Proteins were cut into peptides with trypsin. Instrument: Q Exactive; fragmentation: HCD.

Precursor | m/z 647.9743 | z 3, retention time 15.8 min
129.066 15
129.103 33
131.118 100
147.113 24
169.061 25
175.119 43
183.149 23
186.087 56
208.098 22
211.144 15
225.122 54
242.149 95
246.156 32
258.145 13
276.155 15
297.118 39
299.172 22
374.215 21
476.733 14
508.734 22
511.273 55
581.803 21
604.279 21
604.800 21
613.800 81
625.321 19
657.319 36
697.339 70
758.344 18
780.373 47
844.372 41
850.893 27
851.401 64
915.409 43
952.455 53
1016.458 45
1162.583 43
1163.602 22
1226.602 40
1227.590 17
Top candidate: IQGQSDSPLTAM[+15.9949]GEHQAR (confidence 0.99)
Molecular formula: C78H128N26O30S
Monoisotopic mass: 1940.9010 Da
Precursor mass error: +0.0 ppm
Share of listed intensity explained: 69%
Backbone bonds with an ion: 13 of 17
Precursor neutral mass: 1940.901 Da
Stretches of unproven order: I1-Q2, S5-D6, P8-L9, G13-E14
Interpreted peaks:
ion	m/z
y1	175.119
internal PL-CO	183.149
internal QG	186.087
internal PL	211.144
b2-NH3	225.122
b2	242.149
y2	246.156
b3	299.172
y3	374.215
y9-CH4SO^2	476.733
y9^2	508.734
y4	511.273
y11-CH4SO^2	581.803
y11-H2O^2	604.800
y11^2	613.800
y12-CH4SO^2	625.321
y12^2	657.319
y6	697.339
y14^2	758.344
y7-CH4SO	780.373
y7	844.372
y16^2	850.893
y8	915.409
y9-CH4SO	952.455
y9	1016.458
y11	1226.602